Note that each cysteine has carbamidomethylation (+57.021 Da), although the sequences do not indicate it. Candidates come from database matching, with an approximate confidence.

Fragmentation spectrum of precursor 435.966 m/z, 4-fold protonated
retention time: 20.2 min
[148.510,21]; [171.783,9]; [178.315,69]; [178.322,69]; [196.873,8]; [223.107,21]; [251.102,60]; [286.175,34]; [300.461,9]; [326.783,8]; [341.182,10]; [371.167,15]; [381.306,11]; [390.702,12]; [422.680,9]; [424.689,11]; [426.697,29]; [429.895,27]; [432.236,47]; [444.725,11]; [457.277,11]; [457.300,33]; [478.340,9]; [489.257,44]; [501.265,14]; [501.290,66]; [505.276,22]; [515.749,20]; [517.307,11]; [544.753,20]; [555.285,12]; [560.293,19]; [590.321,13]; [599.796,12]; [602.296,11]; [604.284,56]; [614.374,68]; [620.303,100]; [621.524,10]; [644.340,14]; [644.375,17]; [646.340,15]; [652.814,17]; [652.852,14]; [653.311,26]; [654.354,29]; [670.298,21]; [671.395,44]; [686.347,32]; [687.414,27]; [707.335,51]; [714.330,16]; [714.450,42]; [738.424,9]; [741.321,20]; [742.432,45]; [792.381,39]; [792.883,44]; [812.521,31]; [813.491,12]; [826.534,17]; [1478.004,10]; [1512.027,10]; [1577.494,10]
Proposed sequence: HTDAIVSEHFSDARR
Est. probability: 90%
Alternatives: none in contention
Matched intensity: 16% | Neutral mass: 1739.835 Da | Order not shown by the fragments: H1-D3, A4-I5, S7-E8, H9-S11
Marked peaks:
* 444.725 = y7^2
* 602.296 = y10^2 +VSE
* 501.265 = z4
* 544.753 = z9^2
* 686.347 = z12^2 +AIV
* 670.298 = b12^2
* 371.167 = c3 +HTD
* 555.285 = c5 +AI
* 654.354 = c6 +V
* 714.330 = c13^2
* 792.381 = c14^2 +R
* 792.883 = c14^2+i

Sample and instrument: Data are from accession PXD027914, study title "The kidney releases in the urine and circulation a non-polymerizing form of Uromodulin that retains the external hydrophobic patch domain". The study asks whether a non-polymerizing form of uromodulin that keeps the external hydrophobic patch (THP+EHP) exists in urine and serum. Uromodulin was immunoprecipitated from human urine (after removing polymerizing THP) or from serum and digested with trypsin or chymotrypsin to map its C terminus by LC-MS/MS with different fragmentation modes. Recorded for this sample: organism: Homo sapiens; method: Orbitrap Fusion Lumos, trypsin digest, EThcD. Protease: trypsin. The data were collected using EThcD fragmentation.